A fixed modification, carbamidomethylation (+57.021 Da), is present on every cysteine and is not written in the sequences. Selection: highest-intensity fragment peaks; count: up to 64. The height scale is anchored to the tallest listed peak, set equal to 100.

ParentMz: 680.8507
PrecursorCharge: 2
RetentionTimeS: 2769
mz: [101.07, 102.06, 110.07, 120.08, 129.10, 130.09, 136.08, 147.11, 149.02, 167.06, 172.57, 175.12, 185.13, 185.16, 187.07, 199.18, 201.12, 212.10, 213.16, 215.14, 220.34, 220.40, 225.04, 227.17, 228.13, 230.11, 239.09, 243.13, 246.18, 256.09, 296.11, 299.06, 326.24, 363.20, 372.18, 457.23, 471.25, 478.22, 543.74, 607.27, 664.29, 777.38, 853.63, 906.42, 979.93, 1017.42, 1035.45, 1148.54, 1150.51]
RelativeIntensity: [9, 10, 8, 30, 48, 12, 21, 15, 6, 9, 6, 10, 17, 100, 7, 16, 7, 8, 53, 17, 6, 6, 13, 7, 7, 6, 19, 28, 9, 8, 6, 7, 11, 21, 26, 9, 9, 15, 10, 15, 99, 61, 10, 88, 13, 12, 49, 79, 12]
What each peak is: [(175.12, "y1"), (363.20, "y3"), (478.22, "y4"), (607.27, "y5"), (664.29, "y6"), (777.38, "y7"), (906.42, "y8"), (1035.45, "y9"), (1148.54, "y10"), (213.16, "b2"), (326.24, "b3"), (185.16, "a2"), (187.07, "int(GE)"), (199.18, "int(IL-CO)"), (215.14, "int(LE-CO)"), (227.17, "int(IL)"), (243.13, "int(LE)"), (372.18, "int(LEE)"), (102.06, "Imm-E")]
Candidate sequences:
1. VILEELGEDTSR - high, 99%
Formula: C57H97N15O23
Precursor mass error: -1.0 ppm
Bond coverage: 9 of 11
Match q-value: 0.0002
Protein's organism: Candida albicans
Observed mass: 1359.687 Da
Stretches of unproven order: V1-I2, T10-S11

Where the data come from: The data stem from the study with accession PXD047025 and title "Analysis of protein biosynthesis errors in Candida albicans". Organism(s): Candida albicans. The sample: strain: T0; genotype: wild type; material: cells; medium: YPD; time: exponential phase (OD 1.0-1.5). Cleavage enzyme: trypsin. The measurements were made on Q Exactive.